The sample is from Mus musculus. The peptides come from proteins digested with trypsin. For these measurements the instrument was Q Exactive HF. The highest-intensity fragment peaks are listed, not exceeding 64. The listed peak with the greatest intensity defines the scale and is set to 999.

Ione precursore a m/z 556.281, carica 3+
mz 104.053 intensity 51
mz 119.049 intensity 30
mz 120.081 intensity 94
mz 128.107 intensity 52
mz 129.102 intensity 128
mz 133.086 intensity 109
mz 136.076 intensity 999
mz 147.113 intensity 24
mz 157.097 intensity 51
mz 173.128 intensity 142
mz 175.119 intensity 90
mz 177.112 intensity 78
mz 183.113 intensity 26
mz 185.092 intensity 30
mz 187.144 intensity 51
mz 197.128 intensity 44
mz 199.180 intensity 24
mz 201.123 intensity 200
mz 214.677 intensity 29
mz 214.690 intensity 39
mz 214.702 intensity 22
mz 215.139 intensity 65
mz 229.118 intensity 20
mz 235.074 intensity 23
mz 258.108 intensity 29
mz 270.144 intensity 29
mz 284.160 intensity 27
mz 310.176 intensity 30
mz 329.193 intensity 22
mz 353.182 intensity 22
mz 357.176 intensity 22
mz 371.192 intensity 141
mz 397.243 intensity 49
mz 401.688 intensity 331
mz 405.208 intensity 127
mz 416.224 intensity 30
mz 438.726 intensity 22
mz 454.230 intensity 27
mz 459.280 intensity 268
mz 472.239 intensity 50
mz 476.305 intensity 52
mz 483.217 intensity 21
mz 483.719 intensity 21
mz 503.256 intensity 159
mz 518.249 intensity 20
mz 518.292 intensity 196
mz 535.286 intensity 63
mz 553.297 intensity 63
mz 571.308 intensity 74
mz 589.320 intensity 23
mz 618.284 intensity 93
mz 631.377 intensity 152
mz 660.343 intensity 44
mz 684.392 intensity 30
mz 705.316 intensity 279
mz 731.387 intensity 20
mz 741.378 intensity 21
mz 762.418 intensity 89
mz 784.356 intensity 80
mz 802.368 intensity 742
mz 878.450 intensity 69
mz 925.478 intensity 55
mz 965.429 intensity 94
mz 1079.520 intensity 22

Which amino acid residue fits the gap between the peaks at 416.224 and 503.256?
A gap of 87.032 fits serine (S), residue mass 87.032.

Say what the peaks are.
175.12 y1 +R
329.19 y3 +GP
416.22 y4 +S
503.26 y5 +S
618.28 y6 +D
705.32 y7 +S
802.37 y8 +P
401.69 y8++
965.43 y9 +Y
483.22 y9++
201.12 b2 +VT
589.32 b6
784.36 y8-H2O
183.11 b2-H2O
270.14 b3-H2O
357.18 b4-H2O
571.31 b6-H2O
684.39 b7-H2O
173.13 a2
157.10 internal-PS-CO
185.09 internal-PS
187.14 internal-IT-CO
197.13 internal-IT-H2O
215.14 internal-IT
136.08 immonium Y
483.72 y9++ 13C

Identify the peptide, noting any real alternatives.
VTSSITIYPSDSSGPR, 0.99

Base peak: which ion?
m/z 136.076 is immonium Y: the immonium ion of tyrosine.

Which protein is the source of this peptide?
Leucine zipper protein 1 (Luzp1, Q8R4U7), residues 793 to 808; it is shared, with other genes numbering 1.

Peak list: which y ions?
y1, y3, y4, y5, y6, y7, y8 and y9.